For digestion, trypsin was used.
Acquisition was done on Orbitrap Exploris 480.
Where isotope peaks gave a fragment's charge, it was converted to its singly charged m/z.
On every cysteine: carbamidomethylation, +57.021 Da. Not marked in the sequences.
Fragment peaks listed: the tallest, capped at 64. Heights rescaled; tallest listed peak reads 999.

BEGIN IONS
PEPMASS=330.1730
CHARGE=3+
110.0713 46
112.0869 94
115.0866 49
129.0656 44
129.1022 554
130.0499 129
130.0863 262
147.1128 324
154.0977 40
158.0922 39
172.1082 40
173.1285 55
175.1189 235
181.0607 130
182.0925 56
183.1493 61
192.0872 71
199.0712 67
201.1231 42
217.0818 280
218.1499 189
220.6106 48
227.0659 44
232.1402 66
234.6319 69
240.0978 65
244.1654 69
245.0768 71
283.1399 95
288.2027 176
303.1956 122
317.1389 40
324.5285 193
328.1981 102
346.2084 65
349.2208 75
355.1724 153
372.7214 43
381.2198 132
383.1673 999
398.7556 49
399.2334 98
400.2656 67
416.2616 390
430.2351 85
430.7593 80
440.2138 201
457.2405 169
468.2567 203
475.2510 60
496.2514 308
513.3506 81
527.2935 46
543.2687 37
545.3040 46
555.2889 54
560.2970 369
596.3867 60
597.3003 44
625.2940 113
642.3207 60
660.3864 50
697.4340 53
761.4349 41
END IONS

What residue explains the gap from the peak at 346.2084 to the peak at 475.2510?
Spacing 129.0426 -> glutamate (E), residue mass 129.0426.

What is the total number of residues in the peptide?
Residues: 8.

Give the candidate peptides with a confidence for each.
{"EDRLEQAK": "near certain"}

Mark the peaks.
b3-H2O (383.1673); y1-H2O (129.1022); y1 (147.1128); b4-H2O (496.2514); a2 (217.0818); y1-NH3 (130.0863); y2 (218.1499); y4-H2O (457.2405); b5-H2O (625.2940); y3-H2O (328.1981); int RLE (399.2334); immonium R-NH3 (112.0869); y7 2+ (430.2351); b3-H2O 2+ (192.0872); b2 (245.0768); y3 (346.2084); y4 (475.2510); int RLEQ (527.2935); b2-H2O (227.0659); y6 2+ (372.7214); y2-NH3 (201.1231)

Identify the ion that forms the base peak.
It is b3-H2O at m/z 383.1673: the first 3 residues (EDR), charge 1+ after loss of water.

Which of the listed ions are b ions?
b2.